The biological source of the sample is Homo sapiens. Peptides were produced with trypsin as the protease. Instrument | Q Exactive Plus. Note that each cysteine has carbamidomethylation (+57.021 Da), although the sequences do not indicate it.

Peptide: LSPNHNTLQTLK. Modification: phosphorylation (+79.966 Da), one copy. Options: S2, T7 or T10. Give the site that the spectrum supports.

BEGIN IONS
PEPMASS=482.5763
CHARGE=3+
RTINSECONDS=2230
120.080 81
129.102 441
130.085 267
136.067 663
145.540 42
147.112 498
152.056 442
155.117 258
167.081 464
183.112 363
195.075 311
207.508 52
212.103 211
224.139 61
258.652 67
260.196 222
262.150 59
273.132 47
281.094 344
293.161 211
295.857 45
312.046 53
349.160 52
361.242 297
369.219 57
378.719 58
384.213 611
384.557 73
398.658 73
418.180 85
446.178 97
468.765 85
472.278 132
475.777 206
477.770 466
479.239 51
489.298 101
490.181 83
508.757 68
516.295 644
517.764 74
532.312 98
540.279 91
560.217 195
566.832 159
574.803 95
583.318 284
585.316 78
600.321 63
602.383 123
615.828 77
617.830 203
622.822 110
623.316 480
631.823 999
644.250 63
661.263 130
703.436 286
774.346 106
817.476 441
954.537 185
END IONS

Modified at S2: LS[+79.9663]PNHNTLQTLK. On the basis of b2 at 281.094, y8²⁺ at 477.770 and y7 at 817.476, the site that fits is S2, not T7. S2 accounts for b2 at 281.094, y8²⁺ at 477.770 and y7 at 817.476, which T10 cannot do.

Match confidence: high, 99%
Identified fragments:
y1-H2O	129.102
y1-NH3	130.085
y1	147.112
b2-H3PO4	183.112
y2	260.196
b2	281.094
internal-PNH	349.160
y3	361.242
y8-H2O²⁺	468.765
y4-NH3	472.278
y8²⁺	477.770
y4	489.298
y10-NH3²⁺	574.803
y10²⁺	583.318
y5	602.383
y11-H3PO4²⁺	617.830
y6	703.436
y7	817.476
y8	954.537